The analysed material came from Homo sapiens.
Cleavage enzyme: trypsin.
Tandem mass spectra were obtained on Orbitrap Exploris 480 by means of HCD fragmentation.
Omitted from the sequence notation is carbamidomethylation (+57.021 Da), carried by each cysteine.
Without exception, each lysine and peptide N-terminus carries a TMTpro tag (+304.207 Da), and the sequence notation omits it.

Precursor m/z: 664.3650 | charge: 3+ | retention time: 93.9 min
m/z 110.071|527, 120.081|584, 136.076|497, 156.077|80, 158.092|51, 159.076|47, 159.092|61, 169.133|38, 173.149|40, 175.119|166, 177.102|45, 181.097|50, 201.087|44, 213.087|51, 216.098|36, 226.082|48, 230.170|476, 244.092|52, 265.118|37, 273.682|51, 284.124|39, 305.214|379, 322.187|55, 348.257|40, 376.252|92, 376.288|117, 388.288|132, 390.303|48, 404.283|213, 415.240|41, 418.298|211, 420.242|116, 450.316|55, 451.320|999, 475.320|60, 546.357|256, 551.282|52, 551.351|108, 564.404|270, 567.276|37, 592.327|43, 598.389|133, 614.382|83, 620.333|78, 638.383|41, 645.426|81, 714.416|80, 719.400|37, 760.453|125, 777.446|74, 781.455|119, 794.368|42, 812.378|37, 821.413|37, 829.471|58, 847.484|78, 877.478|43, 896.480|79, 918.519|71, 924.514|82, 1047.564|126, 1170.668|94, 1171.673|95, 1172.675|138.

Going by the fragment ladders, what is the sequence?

Neutral mass 1990.073 Da (precursor m/z 664.3650, 3+).

y ladder as read from the C-terminus, with water plus a proton (19.018) as the base:
y1 451.320: +432.302 = K(+304.21)
y2 564.404: +113.084 = L/I
y4 781.455: +217.051 = possibly C(+57.02) + G (order not shown)
From the last y ion up to MH+: 1209.63 = an unassigned stretch

b ladder, read from the N-terminal end, beginning with a proton (1.007):
b1 418.298: +417.291 = L/I with the terminal +304.21
b2 546.357: +128.059 = Q
b3 645.426: +99.069 = V
b4 760.453: +115.027 = D
b5 847.484: +87.031 = S
b6 918.519: +71.035 = A
b7 1047.564: +129.045 = E

Across the two ladders, b 1047.564 to the complement of y 781.455: 163.07 = Y

Combined: LQVDSAEY[217.051 Da]LK. These steps give only the mass of each gap. I and L are not distinguished.

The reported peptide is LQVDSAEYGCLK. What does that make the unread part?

GC(cam) weighs 217.052, for the gap of 217.051.
Calculated mass 1990.069 Da; observed 1990.073 Da.

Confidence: high
Peak annotations: 136.076: immonium Y | 305.214: whole tag | 390.303: a1 | 418.298: b1 | 451.320: y1 | 546.357: b2 | 564.404: y2 | 645.426: b3 | 760.453: b4 | 781.455: y4 | 829.471: b5-H2O | 847.484: b5 | 918.519: b6 | 1047.564: b7